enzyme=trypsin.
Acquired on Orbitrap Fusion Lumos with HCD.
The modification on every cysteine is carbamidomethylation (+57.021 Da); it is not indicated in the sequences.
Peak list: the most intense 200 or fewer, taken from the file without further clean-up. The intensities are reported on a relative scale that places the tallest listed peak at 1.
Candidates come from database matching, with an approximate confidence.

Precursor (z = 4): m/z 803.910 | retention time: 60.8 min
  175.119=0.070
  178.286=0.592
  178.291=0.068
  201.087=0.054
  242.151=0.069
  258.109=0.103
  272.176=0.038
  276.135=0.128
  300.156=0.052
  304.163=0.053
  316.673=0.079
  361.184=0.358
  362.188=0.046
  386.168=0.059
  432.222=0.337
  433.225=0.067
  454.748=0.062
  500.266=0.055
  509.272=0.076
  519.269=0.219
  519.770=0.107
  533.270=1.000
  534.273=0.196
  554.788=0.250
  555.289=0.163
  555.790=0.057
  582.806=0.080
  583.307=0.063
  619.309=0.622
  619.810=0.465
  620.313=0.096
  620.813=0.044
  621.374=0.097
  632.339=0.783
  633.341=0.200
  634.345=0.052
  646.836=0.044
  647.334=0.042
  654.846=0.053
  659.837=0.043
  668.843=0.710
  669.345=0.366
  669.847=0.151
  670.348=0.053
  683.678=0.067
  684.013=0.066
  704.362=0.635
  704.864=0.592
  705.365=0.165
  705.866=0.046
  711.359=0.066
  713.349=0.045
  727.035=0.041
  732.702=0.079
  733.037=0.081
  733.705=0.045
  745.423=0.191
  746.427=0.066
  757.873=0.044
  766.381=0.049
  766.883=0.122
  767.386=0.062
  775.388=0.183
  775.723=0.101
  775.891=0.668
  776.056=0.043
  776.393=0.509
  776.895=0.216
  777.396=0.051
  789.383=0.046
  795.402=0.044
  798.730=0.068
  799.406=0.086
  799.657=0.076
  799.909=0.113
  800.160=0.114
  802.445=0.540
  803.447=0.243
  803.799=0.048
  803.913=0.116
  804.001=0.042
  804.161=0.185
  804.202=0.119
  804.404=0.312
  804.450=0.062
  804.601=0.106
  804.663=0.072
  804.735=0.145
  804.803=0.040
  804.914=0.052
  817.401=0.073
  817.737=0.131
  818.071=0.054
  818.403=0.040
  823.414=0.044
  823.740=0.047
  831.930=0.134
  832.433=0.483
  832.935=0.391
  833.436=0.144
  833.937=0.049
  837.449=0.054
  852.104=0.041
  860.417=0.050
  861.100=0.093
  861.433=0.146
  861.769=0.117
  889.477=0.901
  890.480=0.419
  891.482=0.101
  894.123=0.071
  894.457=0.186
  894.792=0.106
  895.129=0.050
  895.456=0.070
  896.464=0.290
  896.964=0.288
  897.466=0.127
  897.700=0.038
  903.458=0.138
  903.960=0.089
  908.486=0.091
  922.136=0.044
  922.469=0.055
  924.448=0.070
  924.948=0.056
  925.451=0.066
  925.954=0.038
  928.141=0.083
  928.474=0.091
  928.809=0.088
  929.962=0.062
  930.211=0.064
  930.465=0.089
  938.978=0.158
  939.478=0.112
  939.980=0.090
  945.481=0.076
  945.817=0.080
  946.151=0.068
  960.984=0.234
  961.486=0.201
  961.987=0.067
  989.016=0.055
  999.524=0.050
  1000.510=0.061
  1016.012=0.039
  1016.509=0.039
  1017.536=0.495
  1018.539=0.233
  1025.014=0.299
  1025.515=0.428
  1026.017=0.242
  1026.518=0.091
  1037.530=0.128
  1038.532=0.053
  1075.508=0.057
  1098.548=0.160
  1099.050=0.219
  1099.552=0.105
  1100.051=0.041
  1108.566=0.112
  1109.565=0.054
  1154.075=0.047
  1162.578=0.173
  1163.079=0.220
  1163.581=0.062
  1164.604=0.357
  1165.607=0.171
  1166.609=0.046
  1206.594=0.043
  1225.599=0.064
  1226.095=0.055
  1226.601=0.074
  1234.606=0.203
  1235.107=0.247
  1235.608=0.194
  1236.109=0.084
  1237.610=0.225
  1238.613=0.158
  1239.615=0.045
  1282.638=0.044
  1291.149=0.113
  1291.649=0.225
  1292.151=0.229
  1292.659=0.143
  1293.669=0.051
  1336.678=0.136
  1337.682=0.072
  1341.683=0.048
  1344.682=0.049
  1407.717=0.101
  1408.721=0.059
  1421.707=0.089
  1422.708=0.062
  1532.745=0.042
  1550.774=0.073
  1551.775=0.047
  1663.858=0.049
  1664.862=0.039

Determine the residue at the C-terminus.
Arginine (R)

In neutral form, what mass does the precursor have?
3211.611 Da, from (m/z − 1.00728) × 4.

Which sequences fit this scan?
#1 KHEIISEAEAEVAE[Methyl]IQEQFQSGLVTAGER: high, 90%

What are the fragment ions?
[(533.270, "y5"), (889.477, "y9"), (632.339, "y6"), (668.843, "b12²⁺"), (775.891, "b14²⁺"), (704.362, "b13²⁺"), (619.309, "b11²⁺"), (704.864, "b13²⁺ M+1"), (776.393, "b14²⁺ M+1"), (1017.536, "y10"), (832.433, "b15²⁺"), (619.810, "b11²⁺ M+1"), (1025.515, "b18²⁺ M+1"), (890.480, "y9 M+1"), (832.935, "b15²⁺ M+1"), (669.345, "b12²⁺ M+1"), (361.184, "y3"), (1164.604, "y11"), (432.222, "y4"), (804.404, "precursor⁴⁺ M+2"), (1025.014, "b18²⁺"), (896.464, "b16²⁺"), (896.964, "b16²⁺ M+1"), (554.788, "b10²⁺"), (1235.107, "b22²⁺ M+1"), (1026.017, "b18²⁺ M+2"), (960.984, "b17²⁺"), (1018.539, "y10 M+1"), (1292.151, "b23²⁺ M+2"), (1237.610, "b11"), (1291.649, "b23²⁺ M+1"), (1163.079, "b20²⁺ M+1"), (519.269, "b9²⁺"), (1099.050, "b19²⁺ M+1"), (776.895, "b14²⁺ M+2"), (1234.606, "b22²⁺"), (961.486, "b17²⁺ M+1"), (633.341, "y6 M+1"), (534.273, "y5 M+1"), (1235.608, "b22²⁺ M+2"), (745.423, "y7"), (894.457, "y16-H2O²⁺"), (804.161, "precursor⁴⁺ M+1"), (775.388, "y14²⁺"), (1162.578, "b20²⁺"), (1165.607, "y11 M+1"), (705.365, "y26⁴⁺"), (555.289, "b10²⁺ M+1"), (1098.548, "b19²⁺"), (938.978, "y17²⁺"), (1238.613, "b11 M+1"), (669.847, "b12²⁺ M+2"), (861.433, "b23³⁺ M+1"), (833.436, "b15²⁺ M+2"), (1292.659, "b23²⁺ M+3"), (903.458, "y16²⁺"), (1336.678, "b12"), (831.930, "y15²⁺"), (276.135, "int. QF"), (1037.530, "b9"), (897.466, "b16²⁺ M+2"), (766.883, "b14-H2O²⁺"), (861.769, "b23³⁺ M+2"), (803.913, "precursor⁴⁺"), (800.160, "precursor-NH3⁴⁺ M+2"), (799.909, "precursor-NH3⁴⁺ M+1"), (1291.149, "b23²⁺"), (1108.566, "b10"), (939.478, "y17²⁺ M+1"), (519.770, "b9²⁺ M+1"), (1099.552, "b19²⁺ M+2"), (258.109, "int. QE"), (891.482, "y9 M+2"), (1407.717, "b13"), (621.374, "b5"), (620.313, "b11²⁺ M+2"), (861.100, "b23³⁺"), (1026.518, "b18²⁺ M+3"), (908.486, "b8"), (939.980, "y17²⁺ M+2"), (930.465, "y17-NH3²⁺"), (903.960, "y16²⁺ M+1"), (1421.707, "y13"), (799.406, "precursor-H2O⁴⁺"), (1236.109, "b22²⁺ M+3"), (733.037, "b19³⁺ M+1"), (582.806, "y11²⁺"), (732.702, "b19³⁺"), (316.673, "y6²⁺"), (799.657, "precursor-NH3⁴⁺"), (509.272, "y10²⁺"), (1226.601, "b22-H2O²⁺ M+2"), (1550.774, "b14"), (1337.682, "b12 M+1"), (894.123, "b24³⁺"), (175.119, "y1"), (242.151, "int. IQ"), (683.678, "b18³⁺"), (961.987, "b17²⁺ M+2"), (433.225, "y4 M+1"), (684.013, "b18³⁺ M+1"), (711.359, "y13²⁺"), (746.427, "y7 M+1"), (1225.599, "b22-H2O²⁺"), (583.307, "y11²⁺ M+1"), (1163.581, "b20²⁺ M+2"), (767.386, "b14-H2O²⁺ M+1"), (454.748, "b8²⁺"), (1422.708, "y13 M+1"), (1000.510, "y10-NH3"), (386.168, "int. QEQ"), (1408.721, "b13 M+1"), (555.790, "b10²⁺ M+2"), (500.266, "y10-H2O²⁺"), (1226.095, "b22-H2O²⁺ M+1"), (201.087, "int. EA"), (1109.565, "b10 M+1"), (837.449, "b7"), (1038.532, "b9 M+1"), (670.348, "b12²⁺ M+3"), (304.163, "y2"), (634.345, "y6 M+2"), (300.156, "int. AEV"), (777.396, "b14²⁺ M+3"), (999.524, "y10-H2O"), (1663.858, "b15"), (766.381, "y14-H2O²⁺"), (833.937, "b15²⁺ M+3"), (1551.775, "b14 M+1"), (1154.075, "b20-NH3²⁺"), (1166.609, "y11 M+2"), (362.188, "y3 M+1"), (1239.615, "b11 M+2"), (620.813, "b11²⁺ M+3"), (646.836, "y12²⁺"), (1282.638, "b23-NH3²⁺"), (823.414, "b22³⁺"), (659.837, "b12-H2O²⁺"), (647.334, "y12²⁺ M+1"), (1100.051, "b19²⁺ M+3"), (1016.012, "b18-H2O²⁺"), (1664.862, "b15 M+1"), (1016.509, "b18-H2O²⁺ M+1")]